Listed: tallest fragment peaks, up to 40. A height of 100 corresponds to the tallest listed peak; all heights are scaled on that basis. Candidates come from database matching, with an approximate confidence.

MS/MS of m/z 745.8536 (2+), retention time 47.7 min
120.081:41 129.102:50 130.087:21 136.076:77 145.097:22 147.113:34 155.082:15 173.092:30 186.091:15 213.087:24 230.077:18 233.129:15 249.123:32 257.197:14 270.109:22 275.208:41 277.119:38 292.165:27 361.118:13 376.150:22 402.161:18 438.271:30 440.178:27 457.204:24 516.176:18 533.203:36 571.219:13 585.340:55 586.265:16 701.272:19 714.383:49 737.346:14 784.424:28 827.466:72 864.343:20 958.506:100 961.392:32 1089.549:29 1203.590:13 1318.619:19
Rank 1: ATDNMMLEFYKK [0.99]
Mods: none; Formula: C66H103N15O20S2; Calculated mass: 1489.6945 Da; Measured neutral mass: 1489.693 Da; Residues the ladder does not order: A1-T2
Peak identities: 147.113 [y1], 275.208 [y2], 438.271 [y3], 585.340 [y4], 714.383 [y5], 827.466 [y6], 958.506 [y7], 1089.549 [y8], 1203.590 [y9], 1318.619 [y10], 173.092 [b2], 402.161 [b4], 533.203 [b5], 129.102 [y1-18], 130.087 [y1-17], 257.197 [y2-18], 155.082 [b2-18], 270.109 [b3-18], 516.176 [b5-17], 145.097 [a2], 737.346 [p-17(2+)], 230.077 [int. DN], 249.123 [int. EF-28], 277.119 [int. EF], 292.165 [int. YK], 361.118 [int. DNM], 120.081 [imm(F)], 136.076 [imm(Y)]

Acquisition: Taxonomy: Homo sapiens. Fragmentation by HCD.